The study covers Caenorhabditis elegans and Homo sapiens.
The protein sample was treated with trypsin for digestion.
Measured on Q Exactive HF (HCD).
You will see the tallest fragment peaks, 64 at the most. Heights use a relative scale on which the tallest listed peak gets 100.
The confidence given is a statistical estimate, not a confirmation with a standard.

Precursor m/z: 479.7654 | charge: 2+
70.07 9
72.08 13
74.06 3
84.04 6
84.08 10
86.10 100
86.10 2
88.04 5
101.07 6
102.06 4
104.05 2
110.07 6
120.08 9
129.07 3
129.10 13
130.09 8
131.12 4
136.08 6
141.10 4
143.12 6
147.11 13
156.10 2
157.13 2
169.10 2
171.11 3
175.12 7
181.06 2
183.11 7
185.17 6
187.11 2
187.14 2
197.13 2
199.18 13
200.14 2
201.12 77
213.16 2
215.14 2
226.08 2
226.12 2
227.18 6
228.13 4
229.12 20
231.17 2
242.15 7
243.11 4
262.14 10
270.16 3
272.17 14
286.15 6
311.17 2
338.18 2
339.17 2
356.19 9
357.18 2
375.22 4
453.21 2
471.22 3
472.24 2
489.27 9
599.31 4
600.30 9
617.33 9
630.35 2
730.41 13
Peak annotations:
86.10,L/I immonium
201.12,a2
229.12,b2
199.18,LI-CO internal
129.10,y1-H2O
147.11,y1
730.41,y6
262.14,y2
84.08,K-NH3 immonium
356.19,IQN internal
600.30,y5-NH3
489.27,y4
617.33,y5
130.09,y1-NH3
242.15,IQ internal
101.07,Q immonium
84.04,Q-NH3 immonium
227.18,LI internal
88.04,a1
375.22,y3
228.13,NL internal
243.11,QN internal
599.31,y5-H2O
471.22,QNLD internal
472.24,y4-NH3
200.14,NL-CO internal
Candidates, best first:
1) DLIQNLDK	near certain, 99%
Formula: C41H71N11O15 | Error: +3.3 ppm | Matched intensity: 71% | Bonds covered: 6 of 7 | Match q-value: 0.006 | Measured neutral mass: 957.516 Da | Order not shown by the fragments: D1-L2